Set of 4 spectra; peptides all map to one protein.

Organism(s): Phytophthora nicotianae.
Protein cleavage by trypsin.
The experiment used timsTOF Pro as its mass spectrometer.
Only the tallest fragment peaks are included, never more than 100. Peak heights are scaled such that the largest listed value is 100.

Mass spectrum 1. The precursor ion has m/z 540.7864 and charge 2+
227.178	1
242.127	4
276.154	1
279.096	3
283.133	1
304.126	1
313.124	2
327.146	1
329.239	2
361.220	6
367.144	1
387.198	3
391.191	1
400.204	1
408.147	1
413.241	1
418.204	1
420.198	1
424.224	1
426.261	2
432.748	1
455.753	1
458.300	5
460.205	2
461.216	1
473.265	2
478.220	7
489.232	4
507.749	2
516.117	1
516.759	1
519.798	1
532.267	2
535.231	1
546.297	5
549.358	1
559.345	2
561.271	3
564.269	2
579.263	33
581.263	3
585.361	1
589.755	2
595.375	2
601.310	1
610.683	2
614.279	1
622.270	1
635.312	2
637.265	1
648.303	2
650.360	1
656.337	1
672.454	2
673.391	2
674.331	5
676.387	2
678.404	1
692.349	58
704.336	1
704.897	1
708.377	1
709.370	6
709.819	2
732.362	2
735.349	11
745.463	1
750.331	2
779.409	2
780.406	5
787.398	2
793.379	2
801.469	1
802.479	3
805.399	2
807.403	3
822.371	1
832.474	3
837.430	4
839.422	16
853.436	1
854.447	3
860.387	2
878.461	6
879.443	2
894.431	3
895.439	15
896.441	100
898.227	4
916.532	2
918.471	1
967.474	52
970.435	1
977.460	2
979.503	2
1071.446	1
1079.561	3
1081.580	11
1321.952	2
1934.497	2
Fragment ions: [(896.44, "y8"), (692.35, "y6"), (967.47, "y9"), (579.26, "y5"), (839.42, "y7"), (478.22, "y4"), (674.33, "y6-H2O"), (460.21, "y4-H2O"), (532.27, "precursor-NH3 2+"), (805.40, "b8"), (787.40, "b8-H2O"), (276.15, "y2")]
Match: LAGFITSDEK
Posterior probability: 99%
Also possible: none found

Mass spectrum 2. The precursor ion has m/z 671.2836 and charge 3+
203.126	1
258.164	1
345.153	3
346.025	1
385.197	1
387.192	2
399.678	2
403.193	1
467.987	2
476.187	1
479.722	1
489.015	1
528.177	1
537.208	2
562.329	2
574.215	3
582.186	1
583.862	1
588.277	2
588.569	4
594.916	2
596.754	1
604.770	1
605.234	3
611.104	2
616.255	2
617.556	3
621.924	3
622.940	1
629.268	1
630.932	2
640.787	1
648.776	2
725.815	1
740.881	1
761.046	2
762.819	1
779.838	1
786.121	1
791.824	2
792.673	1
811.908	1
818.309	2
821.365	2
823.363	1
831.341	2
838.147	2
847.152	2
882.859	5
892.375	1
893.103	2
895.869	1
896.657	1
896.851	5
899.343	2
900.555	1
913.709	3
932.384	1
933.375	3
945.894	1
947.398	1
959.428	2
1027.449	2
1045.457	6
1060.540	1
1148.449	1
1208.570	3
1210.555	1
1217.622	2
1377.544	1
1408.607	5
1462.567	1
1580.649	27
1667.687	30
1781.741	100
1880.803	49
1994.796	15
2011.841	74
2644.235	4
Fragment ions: [(1781.74, "y15"), (2011.84, "precursor"), (1880.80, "y16"), (1667.69, "y14"), (1580.65, "y13"), (1045.46, "y8"), (882.86, "y15-NH3 2+"), (1408.61, "y11"), (345.15, "b3"), (933.38, "b16 2+"), (821.37, "y6"), (387.19, "y3-H2O"), (1027.45, "y8-H2O"), (604.77, "y9 2+"), (932.38, "y16-NH3 2+"), (479.72, "y7 2+"), (1377.54, "b12")]
Match: MVNSGDEAYSHWTEEEK
Posterior probability: 99%
Also possible: none found

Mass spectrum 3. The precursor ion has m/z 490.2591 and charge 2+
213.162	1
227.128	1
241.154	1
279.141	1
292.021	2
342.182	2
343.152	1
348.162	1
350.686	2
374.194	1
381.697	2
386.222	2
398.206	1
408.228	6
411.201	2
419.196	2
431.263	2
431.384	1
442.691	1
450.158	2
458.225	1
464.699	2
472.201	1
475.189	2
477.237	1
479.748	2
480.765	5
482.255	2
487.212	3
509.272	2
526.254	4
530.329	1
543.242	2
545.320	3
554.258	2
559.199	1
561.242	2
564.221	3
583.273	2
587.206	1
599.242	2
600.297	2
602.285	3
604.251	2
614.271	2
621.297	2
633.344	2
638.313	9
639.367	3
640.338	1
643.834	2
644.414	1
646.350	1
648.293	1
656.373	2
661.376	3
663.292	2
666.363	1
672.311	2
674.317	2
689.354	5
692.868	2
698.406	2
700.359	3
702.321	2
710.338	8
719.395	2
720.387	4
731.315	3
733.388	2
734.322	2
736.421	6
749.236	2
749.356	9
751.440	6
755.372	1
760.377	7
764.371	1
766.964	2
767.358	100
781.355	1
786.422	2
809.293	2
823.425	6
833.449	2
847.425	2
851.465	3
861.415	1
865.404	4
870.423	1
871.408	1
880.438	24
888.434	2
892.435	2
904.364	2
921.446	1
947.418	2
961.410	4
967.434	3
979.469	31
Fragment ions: [(767.36, "y6"), (880.44, "y7"), (638.31, "y5"), (749.36, "y6-H2O"), (408.23, "y3"), (621.30, "y5-NH3"), (509.27, "y4"), (213.16, "b2")]
Match: VIEETFNK
Posterior probability: 98%
Also possible: none found

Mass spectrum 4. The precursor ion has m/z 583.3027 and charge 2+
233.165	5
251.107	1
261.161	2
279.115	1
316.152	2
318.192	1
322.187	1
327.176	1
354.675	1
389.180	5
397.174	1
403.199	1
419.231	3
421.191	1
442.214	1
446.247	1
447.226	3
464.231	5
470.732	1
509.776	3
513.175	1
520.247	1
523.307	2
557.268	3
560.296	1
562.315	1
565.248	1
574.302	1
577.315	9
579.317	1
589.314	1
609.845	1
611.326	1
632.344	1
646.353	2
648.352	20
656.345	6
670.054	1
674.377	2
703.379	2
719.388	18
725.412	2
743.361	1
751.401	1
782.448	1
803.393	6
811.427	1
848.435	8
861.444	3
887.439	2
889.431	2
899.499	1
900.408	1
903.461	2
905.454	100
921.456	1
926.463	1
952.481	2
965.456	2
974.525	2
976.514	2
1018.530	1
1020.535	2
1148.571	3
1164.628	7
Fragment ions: [(905.45, "y9"), (648.35, "y6"), (719.39, "y7"), (577.32, "y5"), (848.44, "y8"), (464.23, "y4"), (233.17, "a2"), (419.23, "a4"), (447.23, "b4"), (509.78, "y10 2+"), (261.16, "b2"), (887.44, "y9-H2O"), (1018.53, "y10"), (574.30, "precursor-H2O 2+")]
Match: FIGEAAISMAR
Posterior probability: 99%
Also possible: none found

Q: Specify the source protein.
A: Heat shock 70 kDa protein 14 (AM587_10012328, W2HGD2).

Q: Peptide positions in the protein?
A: FIGEAAISMAR (47-57), VIEETFNK (601-608), LAGFITSDEK (627-636), MVNSGDEAYSHWTEEEK (704-720).

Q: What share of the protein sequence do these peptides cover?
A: 46 of its 809 residues (6%).